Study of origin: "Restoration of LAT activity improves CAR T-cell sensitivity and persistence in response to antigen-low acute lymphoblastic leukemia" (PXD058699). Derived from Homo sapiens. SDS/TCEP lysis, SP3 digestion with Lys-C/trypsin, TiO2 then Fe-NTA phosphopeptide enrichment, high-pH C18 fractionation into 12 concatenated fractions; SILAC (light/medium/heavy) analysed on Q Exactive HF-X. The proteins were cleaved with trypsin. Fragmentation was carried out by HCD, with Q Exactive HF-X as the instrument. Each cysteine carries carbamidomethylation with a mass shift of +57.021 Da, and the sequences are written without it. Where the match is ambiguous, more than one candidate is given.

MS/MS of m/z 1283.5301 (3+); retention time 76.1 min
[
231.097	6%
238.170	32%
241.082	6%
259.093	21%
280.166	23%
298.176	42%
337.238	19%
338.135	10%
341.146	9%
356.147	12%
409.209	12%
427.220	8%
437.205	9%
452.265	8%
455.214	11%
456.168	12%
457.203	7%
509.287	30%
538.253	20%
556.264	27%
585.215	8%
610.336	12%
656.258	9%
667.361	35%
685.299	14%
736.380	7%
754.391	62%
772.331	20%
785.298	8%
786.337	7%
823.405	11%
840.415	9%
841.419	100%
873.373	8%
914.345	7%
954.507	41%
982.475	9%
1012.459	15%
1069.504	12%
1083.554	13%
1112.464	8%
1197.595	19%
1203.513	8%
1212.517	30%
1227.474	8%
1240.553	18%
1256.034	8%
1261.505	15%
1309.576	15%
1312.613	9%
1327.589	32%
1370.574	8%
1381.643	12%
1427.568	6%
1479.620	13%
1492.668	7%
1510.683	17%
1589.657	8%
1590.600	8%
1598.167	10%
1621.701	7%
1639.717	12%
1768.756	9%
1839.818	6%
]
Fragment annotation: 238.170 y2 +SK(+4.03), 337.238 y3 +V, 452.265 y4 +D, 509.287 y5 +G, 610.336 y6 +T, 667.361 y7 +G, 754.391 y8 +S, 841.419 y9 +S, 954.507 y10 +L, 1083.554 y11 +E, 1197.595 y12 +N, 1312.613 y13 +D, 1479.620 y14 +S(+79.97), 1261.505 y23²⁺, 259.093 b2 +EE, 356.147 b3 +P, 455.214 b4 +V, 556.264 b5 +T, 1012.459 b11, 1240.553 b13 +PM, 1327.589 b14 +S, 736.380 y8-H2O, 823.405 y9-H2O, 1381.643 y14-H3PO4, 1510.683 y15-H3PO4, 1639.717 y16-H3PO4, 1768.756 y17-H3PO4, 1839.818 y18-H3PO4, 1212.517 y23-H3PO4²⁺, 1256.034 y24-H3PO4²⁺, 1598.167 y32-H3PO4²⁺, 241.082 b2-H2O, 338.135 b3-H2O, 437.205 b4-H2O, 538.253 b5-H2O, 1309.576 b14-H2O, 231.097 a2, 427.220 a4, 280.166 PVT-H2O internal, 298.176 PVT internal, 341.146 PQD internal, 457.203 PTSGGG internal, 585.215 PQDDE internal, 656.258 PQDDEA internal
Top hit: EEPVTPTSGGGPMSPQDDEAEEES(+79.97)DNELSSGTGDVSK(+4.03) (99%)
Molecular formula: C150H231[2H]4N40O74PS; Calculated monoisotopic mass: 3847.5565 Da; Explained intensity: 82%; Observed mass: 3847.568 Da; Order taken from the database: P6-G11, P12-M13, P15-E23, S36-K37